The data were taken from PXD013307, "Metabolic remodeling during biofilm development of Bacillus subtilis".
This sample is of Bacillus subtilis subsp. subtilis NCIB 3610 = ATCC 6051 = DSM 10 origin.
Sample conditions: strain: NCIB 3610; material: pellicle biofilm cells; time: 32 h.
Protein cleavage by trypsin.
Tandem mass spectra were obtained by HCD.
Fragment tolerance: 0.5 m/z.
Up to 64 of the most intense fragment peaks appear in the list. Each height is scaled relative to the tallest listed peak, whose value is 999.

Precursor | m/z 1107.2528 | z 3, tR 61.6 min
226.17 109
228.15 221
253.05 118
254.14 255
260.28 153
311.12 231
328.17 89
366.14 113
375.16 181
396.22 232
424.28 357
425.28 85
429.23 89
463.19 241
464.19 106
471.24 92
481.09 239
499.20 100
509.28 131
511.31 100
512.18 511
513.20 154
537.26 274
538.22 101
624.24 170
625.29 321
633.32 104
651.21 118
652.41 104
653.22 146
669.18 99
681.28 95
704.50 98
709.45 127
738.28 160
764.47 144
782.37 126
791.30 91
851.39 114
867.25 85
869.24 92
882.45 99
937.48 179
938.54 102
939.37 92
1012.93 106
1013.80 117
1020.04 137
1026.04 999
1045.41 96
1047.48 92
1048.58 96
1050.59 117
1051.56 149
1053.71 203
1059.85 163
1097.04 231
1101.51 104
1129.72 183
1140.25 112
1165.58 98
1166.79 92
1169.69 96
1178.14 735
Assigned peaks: y2 = 260.28; y3 = 375.16; y4 = 512.18; y5 = 625.29; y6 = 738.28; y8 = 937.48; y9 = 1050.59; y10 = 1165.58; y12 2+ = 704.50; y28 3+ = 1026.04; b6 = 499.20; b9 = 782.37; b20 2+ = 1013.80; b10-H2O = 851.39; a6 = 471.24; precursor-H2O 3+ = 1101.51; y4 isotope = 513.20; y8 isotope = 938.54
Candidate peptides:
- GSTPGVGLISPPPHHDIYSIEDLAQLIHDLK (90%)
Mods: none; Monoisotopic mass: 3318.7248 Da; Precursor error: +3.5 ppm; Matched intensity: 34%; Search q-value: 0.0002; From protein: Glutamate synthase [NADPH] large chain (gltA, P39812); Observed mass: 3318.737 Da